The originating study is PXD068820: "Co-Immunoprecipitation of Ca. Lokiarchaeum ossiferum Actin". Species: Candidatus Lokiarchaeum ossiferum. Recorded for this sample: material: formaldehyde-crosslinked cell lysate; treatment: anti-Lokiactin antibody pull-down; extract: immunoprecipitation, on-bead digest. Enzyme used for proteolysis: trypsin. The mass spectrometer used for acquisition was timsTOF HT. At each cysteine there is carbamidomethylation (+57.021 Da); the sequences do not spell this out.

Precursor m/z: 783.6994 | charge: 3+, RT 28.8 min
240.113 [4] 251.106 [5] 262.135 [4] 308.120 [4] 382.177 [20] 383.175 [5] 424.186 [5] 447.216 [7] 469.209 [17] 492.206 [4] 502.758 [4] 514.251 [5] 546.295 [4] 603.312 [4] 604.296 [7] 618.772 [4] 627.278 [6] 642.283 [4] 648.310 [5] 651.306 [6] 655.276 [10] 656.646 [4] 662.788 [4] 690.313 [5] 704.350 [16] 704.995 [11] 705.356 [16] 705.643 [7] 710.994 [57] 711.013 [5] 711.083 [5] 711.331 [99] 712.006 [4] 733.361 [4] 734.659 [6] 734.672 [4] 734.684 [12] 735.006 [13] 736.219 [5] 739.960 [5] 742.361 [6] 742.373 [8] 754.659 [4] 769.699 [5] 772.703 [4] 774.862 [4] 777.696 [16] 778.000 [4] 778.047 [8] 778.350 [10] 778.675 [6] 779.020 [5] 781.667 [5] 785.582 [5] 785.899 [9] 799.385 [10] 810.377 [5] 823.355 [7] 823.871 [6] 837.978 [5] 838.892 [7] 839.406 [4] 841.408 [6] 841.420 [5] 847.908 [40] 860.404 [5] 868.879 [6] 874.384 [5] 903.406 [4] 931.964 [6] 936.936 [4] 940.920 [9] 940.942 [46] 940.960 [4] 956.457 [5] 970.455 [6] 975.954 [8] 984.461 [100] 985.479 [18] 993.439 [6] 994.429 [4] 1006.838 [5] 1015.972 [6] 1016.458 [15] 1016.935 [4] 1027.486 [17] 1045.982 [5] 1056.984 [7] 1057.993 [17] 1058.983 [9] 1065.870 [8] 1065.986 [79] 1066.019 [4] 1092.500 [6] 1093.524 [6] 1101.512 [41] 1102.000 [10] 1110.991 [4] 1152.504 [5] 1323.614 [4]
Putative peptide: FAYSGEPDREGIGEHTGVQGDK - 99%
Chemical formula: C100H149N29O37
Calculated monoisotopic mass: 2348.0669 Da
Intensity explained: 63%
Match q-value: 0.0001
Protein: Dihydromethanophenazine:CoB--CoM heterodisulfide reductase subunit D (NEF87_004857, A0ABY6HYH4)
Taxon: Candidatus Lokiarchaeum
Residues whose order the peaks leave open: G5-E6, D8-E10, G11-I12
Peak annotations: 262.135 = y2+ | 447.216 = y4+ | 546.295 = y5+ | 603.312 = y6+ | 704.350 = y7+ | 841.420 = y8+ | 970.455 = y9+ | 1027.486 = y10+ | 514.251 = y10++ | 799.385 = y15++ | 847.908 = y16++ | 940.942 = y18++ | 984.461 = y19++ | 656.646 = y19+++ | 1065.986 = y20++ | 710.994 = y20+++ | 1101.512 = y21++ | 734.672 = y21+++ | 382.177 = b3+ | 469.209 = b4+ | 655.276 = b6+ | 1152.504 = b10+ | 690.313 = b13++ | 823.355 = b15++ | 1015.972 = b19++ | 1102.000 = b21++ | 733.361 = y14-NH3++ | 838.892 = y16-H2O++ | 839.406 = y16-NH3++ | 903.406 = y17-H2O++ | 975.954 = y19-NH3++ | 1056.984 = y20-H2O++ | 1092.500 = y21-H2O++ | 627.278 = a6+ | 777.696 = parent-H2O+++ | 251.106 = int(YS) | 711.331 = y20+++ isotope